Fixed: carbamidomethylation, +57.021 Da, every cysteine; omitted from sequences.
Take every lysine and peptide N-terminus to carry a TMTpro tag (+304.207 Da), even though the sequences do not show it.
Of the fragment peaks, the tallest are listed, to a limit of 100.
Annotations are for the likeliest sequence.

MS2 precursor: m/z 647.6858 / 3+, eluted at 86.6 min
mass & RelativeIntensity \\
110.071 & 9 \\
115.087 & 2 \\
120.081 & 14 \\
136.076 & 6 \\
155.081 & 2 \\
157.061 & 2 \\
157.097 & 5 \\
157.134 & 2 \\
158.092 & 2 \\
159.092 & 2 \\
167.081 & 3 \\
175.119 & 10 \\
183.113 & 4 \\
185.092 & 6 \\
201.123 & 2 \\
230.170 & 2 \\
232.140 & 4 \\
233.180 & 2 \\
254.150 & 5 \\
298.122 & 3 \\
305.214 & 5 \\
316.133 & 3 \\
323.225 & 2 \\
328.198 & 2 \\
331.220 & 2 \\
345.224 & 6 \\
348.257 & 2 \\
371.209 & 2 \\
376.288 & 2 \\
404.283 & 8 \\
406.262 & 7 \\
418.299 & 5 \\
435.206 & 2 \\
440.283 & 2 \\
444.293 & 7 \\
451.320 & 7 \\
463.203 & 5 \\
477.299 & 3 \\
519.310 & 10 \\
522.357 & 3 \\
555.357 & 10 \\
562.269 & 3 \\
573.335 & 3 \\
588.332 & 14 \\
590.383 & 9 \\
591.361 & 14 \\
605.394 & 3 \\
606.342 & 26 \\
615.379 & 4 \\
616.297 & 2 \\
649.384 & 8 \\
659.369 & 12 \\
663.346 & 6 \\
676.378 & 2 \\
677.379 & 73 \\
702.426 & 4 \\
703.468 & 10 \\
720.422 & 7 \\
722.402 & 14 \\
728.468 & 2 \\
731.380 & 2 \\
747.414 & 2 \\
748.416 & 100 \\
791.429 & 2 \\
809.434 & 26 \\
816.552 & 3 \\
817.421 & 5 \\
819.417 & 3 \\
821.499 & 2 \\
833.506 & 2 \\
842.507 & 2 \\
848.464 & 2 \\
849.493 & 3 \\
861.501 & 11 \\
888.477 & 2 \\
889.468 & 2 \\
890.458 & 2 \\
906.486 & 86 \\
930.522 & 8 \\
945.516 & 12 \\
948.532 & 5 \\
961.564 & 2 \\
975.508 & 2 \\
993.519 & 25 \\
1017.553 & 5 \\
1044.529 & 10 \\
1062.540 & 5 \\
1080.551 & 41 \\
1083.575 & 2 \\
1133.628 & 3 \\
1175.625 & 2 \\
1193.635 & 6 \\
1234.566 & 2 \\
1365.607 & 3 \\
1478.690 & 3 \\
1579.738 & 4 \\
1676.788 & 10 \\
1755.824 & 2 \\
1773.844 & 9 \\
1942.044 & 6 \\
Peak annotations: 175.119 (y1 +R), 232.140 (y2 +G), 345.224 (y3 +L), 444.293 (y4 +V), 591.361 (y5 +F), 722.402 (y6 +M), 809.434 (y7 +S), 906.486 (y8 +P), 993.519 (y9 +S), 1080.551 (y10 +S), 1193.635 (y11 +L), 404.283 (b1 +V), 519.310 (b2 +D), 606.342 (b3 +S), 677.379 (b4 +A), 748.416 (b5 +A), 861.501 (b6 +L), 948.532 (b7 +S), 158.092 (y1-NH3), 328.198 (y3-NH3), 791.429 (y7-H2O), 888.477 (y8-H2O), 889.468 (y8-NH3), 975.508 (y9-H2O), 1062.540 (y10-H2O), 1175.625 (y11-H2O), 588.332 (b3-H2O), 659.369 (b4-H2O), 930.522 (b7-H2O), 1017.553 (b8-H2O), 376.288 (a1), 649.384 (a4), 720.422 (a5), 833.506 (a6), 157.097 (internal-SP-CO), 167.081 (internal-SP-H2O), 183.113 (internal-LS-H2O), 185.092 (internal-SP), 201.123 (internal-LS), 298.122 (internal-PSM-H2O), 316.133 (internal-PSM), 463.203 (internal-PSMF), 562.269 (internal-PSMFV), 120.081 (immonium F), 305.214 (tag ion)
Rank 1: VDSAALSSPSMFVLGR, confident
Modifications: only the fixed ones | Calculated mass: 1940.0362 Da | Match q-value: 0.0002 | Protein match: Nuclear pore complex protein Nup153 (Nup153, P49791) | Stretches of unproven order: none

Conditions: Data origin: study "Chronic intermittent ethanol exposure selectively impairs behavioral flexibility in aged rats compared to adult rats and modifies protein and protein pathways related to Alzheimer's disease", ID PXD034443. This sample is of Rattus norvegicus origin. Conditions of this sample: material: hippocampus; time: aged (70 weeks old at start); tmt mix: ethanol gavage and water gavage rats; fraction: 11. Protease used: trypsin. Instrument of acquisition: Q Exactive HF.